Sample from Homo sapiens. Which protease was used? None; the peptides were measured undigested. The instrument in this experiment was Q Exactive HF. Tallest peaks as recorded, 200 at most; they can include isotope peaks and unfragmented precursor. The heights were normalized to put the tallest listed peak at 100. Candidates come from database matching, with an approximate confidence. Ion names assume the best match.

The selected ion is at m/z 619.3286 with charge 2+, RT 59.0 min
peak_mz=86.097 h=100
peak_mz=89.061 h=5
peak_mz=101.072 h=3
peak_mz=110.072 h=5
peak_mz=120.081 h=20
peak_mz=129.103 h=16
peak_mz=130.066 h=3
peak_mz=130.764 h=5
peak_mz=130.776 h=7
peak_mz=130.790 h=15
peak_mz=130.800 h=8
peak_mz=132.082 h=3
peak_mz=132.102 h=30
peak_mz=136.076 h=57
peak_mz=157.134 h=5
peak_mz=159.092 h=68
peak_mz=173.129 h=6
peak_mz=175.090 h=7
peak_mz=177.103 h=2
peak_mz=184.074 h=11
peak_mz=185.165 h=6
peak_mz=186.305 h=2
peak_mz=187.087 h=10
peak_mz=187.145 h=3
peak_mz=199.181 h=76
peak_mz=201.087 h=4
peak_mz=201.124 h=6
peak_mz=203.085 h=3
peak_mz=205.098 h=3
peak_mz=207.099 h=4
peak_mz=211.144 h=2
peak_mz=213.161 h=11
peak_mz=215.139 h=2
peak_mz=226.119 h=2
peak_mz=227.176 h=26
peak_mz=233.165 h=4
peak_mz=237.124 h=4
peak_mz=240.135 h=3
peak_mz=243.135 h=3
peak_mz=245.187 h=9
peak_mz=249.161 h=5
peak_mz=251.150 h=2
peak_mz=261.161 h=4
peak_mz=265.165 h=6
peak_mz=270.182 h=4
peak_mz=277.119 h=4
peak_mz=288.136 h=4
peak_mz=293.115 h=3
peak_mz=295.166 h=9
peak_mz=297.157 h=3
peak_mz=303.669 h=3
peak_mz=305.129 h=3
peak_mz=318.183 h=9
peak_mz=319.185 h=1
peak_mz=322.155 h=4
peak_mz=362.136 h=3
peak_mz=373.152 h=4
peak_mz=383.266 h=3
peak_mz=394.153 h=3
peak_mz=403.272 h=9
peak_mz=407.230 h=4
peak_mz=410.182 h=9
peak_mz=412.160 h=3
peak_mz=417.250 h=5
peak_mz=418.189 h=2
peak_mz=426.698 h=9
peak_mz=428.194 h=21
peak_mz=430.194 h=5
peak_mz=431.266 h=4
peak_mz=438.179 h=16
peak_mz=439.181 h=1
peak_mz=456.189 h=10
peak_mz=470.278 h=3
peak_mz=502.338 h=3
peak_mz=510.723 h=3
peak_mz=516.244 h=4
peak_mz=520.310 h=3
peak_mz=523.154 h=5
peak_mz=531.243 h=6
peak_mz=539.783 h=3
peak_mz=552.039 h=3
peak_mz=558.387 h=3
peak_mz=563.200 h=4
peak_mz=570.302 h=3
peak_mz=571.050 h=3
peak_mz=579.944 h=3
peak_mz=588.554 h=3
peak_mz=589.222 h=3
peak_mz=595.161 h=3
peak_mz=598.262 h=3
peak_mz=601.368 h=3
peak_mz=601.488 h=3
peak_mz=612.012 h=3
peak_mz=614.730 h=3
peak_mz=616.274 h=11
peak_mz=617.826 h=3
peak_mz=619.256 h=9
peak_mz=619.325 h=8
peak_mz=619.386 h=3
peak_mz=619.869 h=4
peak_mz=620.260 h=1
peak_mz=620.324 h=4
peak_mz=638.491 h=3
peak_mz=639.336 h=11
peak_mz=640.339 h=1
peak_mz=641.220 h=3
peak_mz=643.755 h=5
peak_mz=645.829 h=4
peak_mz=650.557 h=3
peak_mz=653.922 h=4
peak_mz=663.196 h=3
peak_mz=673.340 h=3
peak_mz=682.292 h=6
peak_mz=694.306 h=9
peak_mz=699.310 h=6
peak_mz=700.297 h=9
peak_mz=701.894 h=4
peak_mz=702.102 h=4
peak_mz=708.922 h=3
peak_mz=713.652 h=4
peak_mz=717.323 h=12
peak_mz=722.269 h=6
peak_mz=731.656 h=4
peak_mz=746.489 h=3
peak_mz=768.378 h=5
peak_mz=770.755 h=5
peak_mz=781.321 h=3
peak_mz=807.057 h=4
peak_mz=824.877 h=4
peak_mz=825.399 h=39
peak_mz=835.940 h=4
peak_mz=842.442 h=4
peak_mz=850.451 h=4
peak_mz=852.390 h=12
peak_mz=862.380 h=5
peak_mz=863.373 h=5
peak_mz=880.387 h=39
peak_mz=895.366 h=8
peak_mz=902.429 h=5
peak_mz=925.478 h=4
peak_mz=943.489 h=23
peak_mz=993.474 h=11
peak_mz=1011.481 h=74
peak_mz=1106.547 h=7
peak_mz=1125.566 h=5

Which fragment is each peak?
132.102 y1, 295.166 y2, 639.336 y5, 768.378 y6, 825.399 y7, 1011.481 y8, 227.176 b2, 470.278 b4, 842.442 b7, 943.489 b8, 1106.547 b9, 993.474 y8-H2O, 925.478 b8-H2O, 199.181 a2, 619.325 precursor^2, 373.152 int. WGE, 430.194 int. GEKD, 86.097 imm(L/I), 136.076 imm(Y), 159.092 imm(W), 640.339 y5 M+1

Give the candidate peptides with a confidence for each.
LLWGEKDTYL
Conf.: secure, 99%

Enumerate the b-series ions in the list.
b2, b4, b7, b8 and b9.

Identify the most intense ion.
m/z 86.097 is assigned as imm(L/I), that is, the immonium ion of leucine or isoleucine.

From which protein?
Epoxide hydrolase 3 (EPHX3, Q9H6B9), residues 301 to 310.